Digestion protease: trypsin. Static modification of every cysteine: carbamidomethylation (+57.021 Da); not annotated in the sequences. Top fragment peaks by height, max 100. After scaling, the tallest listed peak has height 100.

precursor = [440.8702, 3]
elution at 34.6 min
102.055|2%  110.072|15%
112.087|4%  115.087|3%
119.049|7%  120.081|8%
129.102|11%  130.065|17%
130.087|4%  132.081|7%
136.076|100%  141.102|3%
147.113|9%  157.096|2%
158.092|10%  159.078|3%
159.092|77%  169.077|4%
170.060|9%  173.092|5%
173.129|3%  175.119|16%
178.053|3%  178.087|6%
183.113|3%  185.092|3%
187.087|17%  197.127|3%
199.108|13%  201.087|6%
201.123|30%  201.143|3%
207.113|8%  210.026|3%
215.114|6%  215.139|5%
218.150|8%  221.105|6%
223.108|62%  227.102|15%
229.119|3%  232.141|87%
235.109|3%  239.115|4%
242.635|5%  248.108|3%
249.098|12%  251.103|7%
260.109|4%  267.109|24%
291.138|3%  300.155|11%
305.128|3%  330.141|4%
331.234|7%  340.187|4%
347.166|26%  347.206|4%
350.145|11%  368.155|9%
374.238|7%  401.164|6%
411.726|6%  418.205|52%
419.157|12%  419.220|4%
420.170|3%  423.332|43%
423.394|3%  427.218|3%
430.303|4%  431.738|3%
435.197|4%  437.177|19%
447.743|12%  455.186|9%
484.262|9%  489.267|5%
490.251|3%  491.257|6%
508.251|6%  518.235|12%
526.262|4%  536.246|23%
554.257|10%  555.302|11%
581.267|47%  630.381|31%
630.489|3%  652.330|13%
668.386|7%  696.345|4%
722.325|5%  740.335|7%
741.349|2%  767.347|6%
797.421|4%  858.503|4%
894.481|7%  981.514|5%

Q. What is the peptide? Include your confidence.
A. EHTSVWYADGR (confidence 0.99)

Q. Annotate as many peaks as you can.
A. 102.055 -> a1 | 110.072 -> immonium H | 112.087 -> immonium R-NH3 | 136.076 -> immonium Y | 158.092 -> y1-NH3 | 159.092 -> immonium W | 175.119 -> y1 | 207.113 -> int(YA-CO) | 215.114 -> y2-NH3 | 232.141 -> y2 | 235.109 -> int(YA) | 239.115 -> a2 | 249.098 -> b2-H2O | 267.109 -> b2 | 291.138 -> y5++ | 330.141 -> y3-NH3 | 347.166 -> y3 | 350.145 -> b3-H2O | 368.155 -> b3 | 418.205 -> y4 | 435.197 -> prec-NH3+++ | 437.177 -> b4-H2O | 455.186 -> b4 | 526.262 -> a5 | 536.246 -> b5-H2O | 554.257 -> b5 | 581.267 -> y5 | 722.325 -> b6-H2O | 740.335 -> b6 | 767.347 -> y6

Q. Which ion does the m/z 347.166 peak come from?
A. The ion y3 accounts for m/z 347.166: the last 3 residues (DGR), charge 1+.

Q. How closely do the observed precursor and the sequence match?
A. Theoretical m/z = 440.8704, thus error = -0.5 ppm.

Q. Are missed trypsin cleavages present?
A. No.

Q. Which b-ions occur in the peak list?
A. b2, b3, b4, b5 and b6.